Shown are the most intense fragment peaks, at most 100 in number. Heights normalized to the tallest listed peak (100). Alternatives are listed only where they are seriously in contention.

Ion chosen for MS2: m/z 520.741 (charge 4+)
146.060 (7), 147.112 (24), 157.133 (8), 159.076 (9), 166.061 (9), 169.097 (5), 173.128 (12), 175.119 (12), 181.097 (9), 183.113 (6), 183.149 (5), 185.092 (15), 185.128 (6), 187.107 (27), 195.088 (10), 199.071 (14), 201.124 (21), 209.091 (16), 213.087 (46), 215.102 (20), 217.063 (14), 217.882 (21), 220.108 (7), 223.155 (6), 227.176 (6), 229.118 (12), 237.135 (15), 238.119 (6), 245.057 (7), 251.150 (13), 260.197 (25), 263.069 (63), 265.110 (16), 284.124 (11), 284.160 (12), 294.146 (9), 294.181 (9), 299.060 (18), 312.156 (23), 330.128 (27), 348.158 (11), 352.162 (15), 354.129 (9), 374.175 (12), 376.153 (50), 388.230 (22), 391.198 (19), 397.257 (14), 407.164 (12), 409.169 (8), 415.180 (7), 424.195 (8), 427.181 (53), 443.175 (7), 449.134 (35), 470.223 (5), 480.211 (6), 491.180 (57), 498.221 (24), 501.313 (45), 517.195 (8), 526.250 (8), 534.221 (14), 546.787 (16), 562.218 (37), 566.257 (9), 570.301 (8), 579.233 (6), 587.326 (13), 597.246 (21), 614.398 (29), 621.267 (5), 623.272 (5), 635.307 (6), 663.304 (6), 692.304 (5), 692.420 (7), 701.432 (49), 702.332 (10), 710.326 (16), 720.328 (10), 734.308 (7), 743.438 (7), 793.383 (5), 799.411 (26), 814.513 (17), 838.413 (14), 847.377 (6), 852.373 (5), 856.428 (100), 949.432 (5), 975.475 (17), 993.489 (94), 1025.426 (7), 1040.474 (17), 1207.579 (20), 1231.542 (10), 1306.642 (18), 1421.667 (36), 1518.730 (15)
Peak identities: y1 = 147.11, b2-64 = 199.07, b2-18 = 245.06, y2 = 260.20, b2 = 263.07, int. DAP = 284.12, b3-64 = 312.16, int. DVD = 330.13, a3 = 348.16, int. DVH = 352.16, b3 = 376.15, y6-18(2+) = 391.20, y3 = 397.26, int. HGPD = 407.16, int. DIDA = 415.18, b4-64 = 427.18, b4 = 491.18, b5-64 = 498.22, int. PDVDV = 526.25, a5 = 534.22, y9(2+) = 546.79, b5 = 562.22, y4-17 = 570.30, y4 = 587.33, int. PDVDVH = 663.30, y12-18(2+) = 702.33, y6 = 799.41, y7-18 = 838.41, y7 = 856.43, y8-18 = 975.48, y8 = 993.49, precursor(2+) = 1040.47, y10 = 1207.58, y11 = 1306.64, y12 = 1421.67, y13 = 1518.73
Proposed peptides: {"M(+15.99)DIDAPDVDVHGPDW(+3.99)HLK": "90%"}
Chemical formula: C90H134N24O31S; Monoisotopic mass: 2078.9368 Da; Share of listed intensity explained: 53%; Cleavages seen: 15 of 17; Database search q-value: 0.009; Protein: Neuroblast differentiation-associated protein AHNAK (AHNAK, Q09666); Position in protein: 2030-2047; Protein's organism: Homo sapiens

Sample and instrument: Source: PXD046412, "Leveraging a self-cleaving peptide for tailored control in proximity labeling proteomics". Organism: Homo sapiens. Recorded for this sample: material: cells; extract: streptavidin pull-down of biotinylated proteins. Digestion of the proteins employed trypsin. Note that the instrument was Q Exactive HF. The software merged each recognised isotope cluster into one peak at charge 1.